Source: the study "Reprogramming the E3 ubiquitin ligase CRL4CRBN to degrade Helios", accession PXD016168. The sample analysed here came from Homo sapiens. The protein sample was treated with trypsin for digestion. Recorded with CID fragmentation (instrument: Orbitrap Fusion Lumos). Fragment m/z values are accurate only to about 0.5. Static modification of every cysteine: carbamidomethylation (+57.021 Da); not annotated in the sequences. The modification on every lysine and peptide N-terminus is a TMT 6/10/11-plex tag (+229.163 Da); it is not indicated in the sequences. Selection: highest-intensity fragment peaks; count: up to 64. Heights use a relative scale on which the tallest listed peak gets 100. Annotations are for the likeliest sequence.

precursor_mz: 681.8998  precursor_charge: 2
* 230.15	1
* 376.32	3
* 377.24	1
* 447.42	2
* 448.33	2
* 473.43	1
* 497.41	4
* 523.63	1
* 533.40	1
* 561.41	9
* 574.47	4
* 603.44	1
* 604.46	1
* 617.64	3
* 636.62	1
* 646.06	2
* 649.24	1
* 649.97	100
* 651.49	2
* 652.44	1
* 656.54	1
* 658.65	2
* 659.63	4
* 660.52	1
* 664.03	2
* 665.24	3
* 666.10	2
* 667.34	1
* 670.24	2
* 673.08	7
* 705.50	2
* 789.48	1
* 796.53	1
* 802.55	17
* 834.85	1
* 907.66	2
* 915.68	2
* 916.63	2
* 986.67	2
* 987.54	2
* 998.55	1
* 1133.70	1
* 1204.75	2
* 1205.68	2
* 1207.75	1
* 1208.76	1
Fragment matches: 376.32: y1, 574.47: y3, 802.55: y5, 915.68: y6, 448.33: b2, 561.41: b3, 658.65: b4, 789.48: b5, 673.08: precursor-H2O 2+, 916.63: y6 isotope
Possible sequences:
* M[Oxidation]ALPMPTK (confidence 99%)
Mods: oxidation on M1
Backbone bonds with an ion: 5 of 7
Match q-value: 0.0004
Species: Homo sapiens
Order taken from the database: M1-A2, P6-T7